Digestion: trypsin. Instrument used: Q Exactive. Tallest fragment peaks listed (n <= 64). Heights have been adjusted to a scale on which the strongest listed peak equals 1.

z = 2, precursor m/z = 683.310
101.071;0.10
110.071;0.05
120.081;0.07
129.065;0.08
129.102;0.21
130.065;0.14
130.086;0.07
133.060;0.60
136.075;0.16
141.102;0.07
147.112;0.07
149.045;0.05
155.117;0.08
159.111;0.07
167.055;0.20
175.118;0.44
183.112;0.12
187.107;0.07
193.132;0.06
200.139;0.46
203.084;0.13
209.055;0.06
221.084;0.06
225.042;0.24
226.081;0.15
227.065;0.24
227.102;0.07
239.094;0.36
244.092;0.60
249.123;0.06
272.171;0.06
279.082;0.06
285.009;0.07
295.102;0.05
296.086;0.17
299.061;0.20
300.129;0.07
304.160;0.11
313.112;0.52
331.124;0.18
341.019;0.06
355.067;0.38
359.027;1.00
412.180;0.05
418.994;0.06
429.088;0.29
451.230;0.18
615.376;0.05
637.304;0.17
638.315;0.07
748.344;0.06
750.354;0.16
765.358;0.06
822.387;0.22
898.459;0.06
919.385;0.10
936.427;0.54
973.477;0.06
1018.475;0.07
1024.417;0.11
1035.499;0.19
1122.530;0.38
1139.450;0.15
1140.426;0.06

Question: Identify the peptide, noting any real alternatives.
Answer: DQSVNGQWFER
Match confidence: near certain, 99%

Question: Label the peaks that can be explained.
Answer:
mz,ion
175.118,y1
304.160,y2
451.230,y3
637.304,y4
765.358,y5
822.387,y6
936.427,y7
1035.499,y8
1122.530,y9
244.092,b2
331.124,b3
748.344,y5-NH3
1018.475,y8-NH3
226.081,b2-H2O
227.065,b2-NH3
313.112,b3-H2O
412.180,b4-H2O
300.129,internal NGQ
101.071,immonium Q
120.081,immonium F

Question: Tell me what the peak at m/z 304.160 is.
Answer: m/z 304.160 is labelled y2, which refers to the last 2 residues (ER), charge 1+.

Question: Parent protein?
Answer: Uncharacterized protein (NITMOv2_1741, A0A0K2GB14), residues 128 to 138.

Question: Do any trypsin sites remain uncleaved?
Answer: No, none.

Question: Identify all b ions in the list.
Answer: b2 and b3.